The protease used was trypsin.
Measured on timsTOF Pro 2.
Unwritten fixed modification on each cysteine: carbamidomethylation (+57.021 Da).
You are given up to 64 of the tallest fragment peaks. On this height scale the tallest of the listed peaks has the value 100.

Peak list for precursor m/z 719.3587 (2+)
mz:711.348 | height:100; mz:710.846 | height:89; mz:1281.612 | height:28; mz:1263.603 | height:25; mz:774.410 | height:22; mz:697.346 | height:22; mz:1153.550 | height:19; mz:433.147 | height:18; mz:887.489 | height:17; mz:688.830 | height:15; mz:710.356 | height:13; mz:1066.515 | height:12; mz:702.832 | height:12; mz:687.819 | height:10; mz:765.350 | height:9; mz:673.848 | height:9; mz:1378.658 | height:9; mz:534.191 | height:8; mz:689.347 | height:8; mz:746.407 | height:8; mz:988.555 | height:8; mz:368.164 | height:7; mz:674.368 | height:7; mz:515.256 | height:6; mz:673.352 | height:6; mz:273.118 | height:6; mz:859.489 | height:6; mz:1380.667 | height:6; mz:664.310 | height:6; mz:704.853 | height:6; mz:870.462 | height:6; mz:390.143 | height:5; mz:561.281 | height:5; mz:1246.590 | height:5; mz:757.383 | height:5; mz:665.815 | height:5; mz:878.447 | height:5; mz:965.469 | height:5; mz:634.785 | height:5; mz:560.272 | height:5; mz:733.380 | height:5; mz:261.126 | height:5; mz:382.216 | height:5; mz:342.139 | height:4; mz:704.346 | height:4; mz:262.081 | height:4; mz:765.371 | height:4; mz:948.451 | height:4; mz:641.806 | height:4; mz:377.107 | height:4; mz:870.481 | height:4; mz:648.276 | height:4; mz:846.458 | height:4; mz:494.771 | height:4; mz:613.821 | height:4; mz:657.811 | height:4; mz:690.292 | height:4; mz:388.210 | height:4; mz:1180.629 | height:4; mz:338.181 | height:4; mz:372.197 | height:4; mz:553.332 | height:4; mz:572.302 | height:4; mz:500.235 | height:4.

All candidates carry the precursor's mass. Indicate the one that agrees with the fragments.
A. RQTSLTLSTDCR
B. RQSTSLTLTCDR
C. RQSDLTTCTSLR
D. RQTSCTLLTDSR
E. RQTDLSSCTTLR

Candidate B, RQSTSLTLTCDR.

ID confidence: 0.99
Peak assignments:
mz,ion
664.310,y5
765.350,y6
878.447,y7
965.469,y8
1066.515,y9
1153.550,y10
1281.612,y11
372.197,b3
560.272,b5
673.352,b6
774.410,b7
887.489,b8
988.555,b9
494.771,b9^2
1263.603,b11
273.118,y2-NH3
433.147,y3-NH3
534.191,y4-NH3
948.451,y8-NH3
757.383,b7-NH3
870.462,b8-NH3
1246.590,b11-NH3
710.356,prec-H2O^2
710.846,prec-NH3^2
711.348,prec-NH3^2 iso1